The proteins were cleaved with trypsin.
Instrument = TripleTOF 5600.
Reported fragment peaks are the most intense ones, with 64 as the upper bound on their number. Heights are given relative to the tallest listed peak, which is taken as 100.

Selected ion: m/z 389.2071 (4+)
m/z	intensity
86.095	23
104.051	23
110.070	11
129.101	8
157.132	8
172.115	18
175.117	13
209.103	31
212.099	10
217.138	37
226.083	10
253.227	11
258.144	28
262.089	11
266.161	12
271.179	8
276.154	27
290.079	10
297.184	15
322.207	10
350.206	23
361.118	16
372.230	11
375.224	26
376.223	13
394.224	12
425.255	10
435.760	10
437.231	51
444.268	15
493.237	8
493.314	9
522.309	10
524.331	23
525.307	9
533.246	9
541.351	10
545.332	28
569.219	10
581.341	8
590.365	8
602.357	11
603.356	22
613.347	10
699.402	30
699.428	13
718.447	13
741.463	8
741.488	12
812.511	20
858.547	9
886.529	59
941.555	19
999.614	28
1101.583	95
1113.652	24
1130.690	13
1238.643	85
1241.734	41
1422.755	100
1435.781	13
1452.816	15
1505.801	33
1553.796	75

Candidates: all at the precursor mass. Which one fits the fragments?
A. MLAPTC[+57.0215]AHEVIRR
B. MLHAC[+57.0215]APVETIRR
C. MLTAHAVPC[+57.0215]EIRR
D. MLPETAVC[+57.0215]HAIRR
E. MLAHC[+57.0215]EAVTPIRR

The answer is MLAHC[+57.0215]EAVTPIRR, option E. Series b and y, matched ions: 4 for A, 6 for B, 3 for C, 3 for D and 10 for E.

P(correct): 99%
Fragment matches:
175.117,y1
541.351,y4
271.179,y4++
741.463,y6
812.511,y7
941.555,y8
1101.583,y9
1238.643,y10
437.231,y11+++
1422.755,y12
524.331,y4-NH3
217.138,a2
1553.796,parent
361.118,int. C[+57.0215]EA
86.095,immonium L/I
104.051,immonium M
110.070,immonium H